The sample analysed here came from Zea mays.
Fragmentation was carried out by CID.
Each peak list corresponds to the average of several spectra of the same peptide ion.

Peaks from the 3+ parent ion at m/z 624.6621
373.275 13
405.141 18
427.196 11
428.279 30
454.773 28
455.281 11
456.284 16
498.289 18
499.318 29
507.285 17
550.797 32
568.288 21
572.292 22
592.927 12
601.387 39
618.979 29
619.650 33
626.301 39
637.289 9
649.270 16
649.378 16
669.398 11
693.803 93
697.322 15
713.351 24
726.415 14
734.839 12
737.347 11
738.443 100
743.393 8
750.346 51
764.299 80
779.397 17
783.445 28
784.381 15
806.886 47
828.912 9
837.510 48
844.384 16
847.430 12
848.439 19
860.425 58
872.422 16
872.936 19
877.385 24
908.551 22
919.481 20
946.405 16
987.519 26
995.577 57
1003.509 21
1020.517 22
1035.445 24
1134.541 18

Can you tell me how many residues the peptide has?
Residue count: 17.

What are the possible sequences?
1. KAC(cam)TGMDLSAVHDILLK (very strong)

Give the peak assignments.
373.275: y3, 405.141: TGMD internal, 454.773: y8++, 455.281: DILL internal, 498.289: y9++, 601.387: y5, 618.979: precursor-NH3+++, 649.270: b6, 693.803: b13++, 738.443: y6, 750.346: b14++, 764.299: b7, 806.886: b15++, 837.510: y7, 872.422: y16++, 872.936: y16++ M+1, 877.385: b8, 908.551: y8, 946.405: b9-H2O, 995.577: y9, 1035.445: b10

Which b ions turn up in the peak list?
b6, b7, b8, b10, b13, b14 and b15.

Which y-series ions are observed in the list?
y3, y5, y6, y7, y8, y9 and y16.

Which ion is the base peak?
m/z 738.443 corresponds to y6, i.e. the last 6 residues (HDILLK), charge 1+.